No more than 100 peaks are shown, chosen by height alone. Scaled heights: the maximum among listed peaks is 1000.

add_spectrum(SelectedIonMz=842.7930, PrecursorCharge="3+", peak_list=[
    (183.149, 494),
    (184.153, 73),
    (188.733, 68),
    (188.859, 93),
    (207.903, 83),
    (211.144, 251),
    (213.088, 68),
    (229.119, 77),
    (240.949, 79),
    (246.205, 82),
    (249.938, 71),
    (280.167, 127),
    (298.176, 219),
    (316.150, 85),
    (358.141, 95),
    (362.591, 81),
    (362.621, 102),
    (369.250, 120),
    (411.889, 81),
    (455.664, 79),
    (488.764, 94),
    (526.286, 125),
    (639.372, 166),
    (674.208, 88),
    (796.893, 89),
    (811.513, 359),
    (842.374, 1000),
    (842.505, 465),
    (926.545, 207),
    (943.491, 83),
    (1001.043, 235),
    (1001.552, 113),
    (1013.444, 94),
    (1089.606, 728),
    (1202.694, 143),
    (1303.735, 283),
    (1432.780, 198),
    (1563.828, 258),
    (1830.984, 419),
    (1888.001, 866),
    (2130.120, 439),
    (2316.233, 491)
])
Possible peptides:
- PLSVELGPGLMETIYDGIQRPLK 0.99
Modifications: none; Calculated mass: 2525.3563 Da; Mass error: +0.3 ppm; Protein match: V-type proton ATPase catalytic subunit A (VMA1, P17255); Protein's organism: Saccharomyces cerevisiae; Residues whose order the peaks leave open: P1-L2, P8-L10, G17-K23
Fragment annotation:
ion	m/z
y17+	1888.001
y9+	1089.606
a2+	183.149
y21+	2316.233
y19+	2130.120
y16+	1830.984
y7+	811.513
y11+	1303.735
y13+	1563.828
b2+	211.144
y18++	1001.043
b3+	298.176
y8+	926.545
y12+	1432.780
b6+	639.372
y10+	1202.694
b3-H2O+	280.167
b5+	526.286
y18++ isotope	1001.552
int(SVE)	316.150
int(VE)	229.119
a2+ isotope	184.153

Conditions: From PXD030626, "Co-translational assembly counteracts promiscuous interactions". Sample: Saccharomyces cerevisiae. Sample conditions: material: affinity pull-down eluate. Enzymatic digestion was performed using trypsin. The mass spectrometer was Orbitrap Fusion Lumos. The software merged each recognised isotope cluster into one peak at charge 1.